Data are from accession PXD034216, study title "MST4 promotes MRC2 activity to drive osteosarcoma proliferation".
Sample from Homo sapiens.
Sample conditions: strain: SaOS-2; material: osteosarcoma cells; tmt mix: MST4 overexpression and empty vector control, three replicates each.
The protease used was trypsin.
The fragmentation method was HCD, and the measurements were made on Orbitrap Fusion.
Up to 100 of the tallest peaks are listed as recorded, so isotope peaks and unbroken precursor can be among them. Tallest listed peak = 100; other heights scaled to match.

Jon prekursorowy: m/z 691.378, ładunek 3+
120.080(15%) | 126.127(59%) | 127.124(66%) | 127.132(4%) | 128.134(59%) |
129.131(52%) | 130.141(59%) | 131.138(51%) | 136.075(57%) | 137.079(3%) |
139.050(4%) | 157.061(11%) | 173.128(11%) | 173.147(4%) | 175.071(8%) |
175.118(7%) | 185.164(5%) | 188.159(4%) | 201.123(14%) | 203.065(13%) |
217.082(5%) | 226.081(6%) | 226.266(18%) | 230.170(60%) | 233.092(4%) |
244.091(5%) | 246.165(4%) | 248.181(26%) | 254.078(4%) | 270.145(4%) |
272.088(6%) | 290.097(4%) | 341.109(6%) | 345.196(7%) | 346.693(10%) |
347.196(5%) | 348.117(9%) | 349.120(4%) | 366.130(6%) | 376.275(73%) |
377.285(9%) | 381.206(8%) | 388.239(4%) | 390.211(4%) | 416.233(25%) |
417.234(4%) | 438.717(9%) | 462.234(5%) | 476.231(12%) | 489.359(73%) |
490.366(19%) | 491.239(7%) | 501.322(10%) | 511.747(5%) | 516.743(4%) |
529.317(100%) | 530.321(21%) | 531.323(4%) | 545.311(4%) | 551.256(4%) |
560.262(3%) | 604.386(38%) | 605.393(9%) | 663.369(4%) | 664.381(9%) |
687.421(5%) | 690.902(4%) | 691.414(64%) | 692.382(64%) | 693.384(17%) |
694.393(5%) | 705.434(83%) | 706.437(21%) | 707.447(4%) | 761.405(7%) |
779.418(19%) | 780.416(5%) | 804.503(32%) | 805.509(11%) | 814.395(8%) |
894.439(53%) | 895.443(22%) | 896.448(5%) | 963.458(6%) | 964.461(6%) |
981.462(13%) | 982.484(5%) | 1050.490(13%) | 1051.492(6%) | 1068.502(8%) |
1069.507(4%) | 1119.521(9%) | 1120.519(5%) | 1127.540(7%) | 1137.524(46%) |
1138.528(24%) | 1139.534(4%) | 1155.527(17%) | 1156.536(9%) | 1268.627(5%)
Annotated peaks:
y1 +K[TMT6plex] 376.28
y2 +L 489.36
y3 +D 604.39
y4 +T 705.43
y5 +V 804.50
b1 +[TMT6plex]-D 345.20
b2 +A 416.23
b3 +I 529.32
b5 +YS 779.42
b6 +D 894.44
b7 +S 981.46
b8 +S 1068.50
b9 +S 1155.53
b10 +L 1268.63
y4-H2O 687.42
b5-H2O 761.41
b7-H2O 963.46
b8-H2O 1050.49
b9-H2O 1137.52
a2 388.24
a3 501.32
a9 1127.54
internal SS-H2O 157.06
internal SL-CO 173.13
internal SS 175.07
internal SL 201.12
internal SD 203.07
internal TD 217.08
internal SDS-H2O 272.09
internal SDS 290.10
internal YSD-H2O 348.12
internal YSD 366.13
imm Y 136.08
whole tag 230.17
tag reporter 126.13
tag reporter 127.12
tag reporter 127.13
tag reporter 128.13
tag reporter 129.13
tag reporter 130.14
tag reporter 131.14
imm Y isotope 137.08
internal YSD-H2O isotope 349.12
b2 isotope 417.23
y2 isotope 490.37
b3 isotope 530.32
b3 2nd isotope 531.32
y3 isotope 605.39
y4 isotope 706.44
b5 isotope 780.42
y5 isotope 805.51
b6 isotope 895.44
b6 2nd isotope 896.45
b7-H2O isotope 964.46
b8-H2O isotope 1051.49
b8 isotope 1069.51
b9-H2O isotope 1138.53
b9-H2O 2nd isotope 1139.53
b9 isotope 1156.54
Likeliest peptide: [TMT6plex]-DAIYSDSSSLVTDLK[TMT6plex] (99%)
Chemical formula: C85[13C]8H152N18[15N]2O32; Matched intensity: 77%; Cleavages seen: 13 of 14; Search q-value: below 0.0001; From protein: E3 ubiquitin-protein ligase MYCBP2 (MYCBP2, O75592); Species: Homo sapiens